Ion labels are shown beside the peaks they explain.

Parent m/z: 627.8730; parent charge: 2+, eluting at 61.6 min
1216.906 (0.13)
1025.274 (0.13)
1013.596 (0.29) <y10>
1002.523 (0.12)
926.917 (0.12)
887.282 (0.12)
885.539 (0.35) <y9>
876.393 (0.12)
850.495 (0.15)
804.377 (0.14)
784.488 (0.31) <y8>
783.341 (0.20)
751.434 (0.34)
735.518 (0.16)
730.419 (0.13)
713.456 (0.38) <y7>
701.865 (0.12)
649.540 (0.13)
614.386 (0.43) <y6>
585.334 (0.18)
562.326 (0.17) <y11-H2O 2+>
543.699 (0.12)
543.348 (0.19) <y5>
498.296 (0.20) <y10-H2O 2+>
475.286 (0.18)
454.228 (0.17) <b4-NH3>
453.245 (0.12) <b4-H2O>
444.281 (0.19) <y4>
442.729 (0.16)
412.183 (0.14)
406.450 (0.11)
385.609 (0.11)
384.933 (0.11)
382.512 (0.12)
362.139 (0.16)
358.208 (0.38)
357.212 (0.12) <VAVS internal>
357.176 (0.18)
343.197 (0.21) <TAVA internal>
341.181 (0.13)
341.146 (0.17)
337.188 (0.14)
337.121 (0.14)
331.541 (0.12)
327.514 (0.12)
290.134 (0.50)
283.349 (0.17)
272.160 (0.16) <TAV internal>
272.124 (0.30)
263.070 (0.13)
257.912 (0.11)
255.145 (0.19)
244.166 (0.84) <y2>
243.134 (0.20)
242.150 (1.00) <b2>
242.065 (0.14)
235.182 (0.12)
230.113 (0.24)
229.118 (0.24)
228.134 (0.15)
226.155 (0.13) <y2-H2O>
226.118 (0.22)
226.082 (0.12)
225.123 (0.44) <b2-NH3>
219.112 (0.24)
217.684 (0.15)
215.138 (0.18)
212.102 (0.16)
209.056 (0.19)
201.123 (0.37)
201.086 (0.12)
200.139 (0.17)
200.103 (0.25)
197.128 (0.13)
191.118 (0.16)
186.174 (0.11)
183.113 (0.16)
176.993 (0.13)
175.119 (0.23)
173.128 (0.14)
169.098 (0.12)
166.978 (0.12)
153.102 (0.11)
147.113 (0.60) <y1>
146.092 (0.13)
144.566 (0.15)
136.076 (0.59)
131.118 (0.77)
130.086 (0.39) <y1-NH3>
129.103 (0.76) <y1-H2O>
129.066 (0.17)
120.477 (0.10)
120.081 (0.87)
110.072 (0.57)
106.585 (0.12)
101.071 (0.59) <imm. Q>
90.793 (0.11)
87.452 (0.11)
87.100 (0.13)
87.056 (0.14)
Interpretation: LQQTAVAVSLPK, probability 99%
Modifications: none
Formula: C56H99N15O17
Calculated mass: 1253.7343 Da
Precursor mass error: -2.3 ppm
Matched intensity: 35%
Bond coverage: 9 of 11
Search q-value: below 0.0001
Protein match: Serpin H1 (serpinh1a, A0A8C4EBU5)
Protein's organism: Dicentrarchus labrax
Stretches of unproven order: L1-Q2, S9-L10

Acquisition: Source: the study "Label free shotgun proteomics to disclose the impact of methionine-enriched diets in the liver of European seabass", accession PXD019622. The material is from Dicentrarchus labrax. Experimental condition: material: liver; time: 85 days of feeding. Proteolytic enzyme: trypsin. MS instrument: Q Exactive.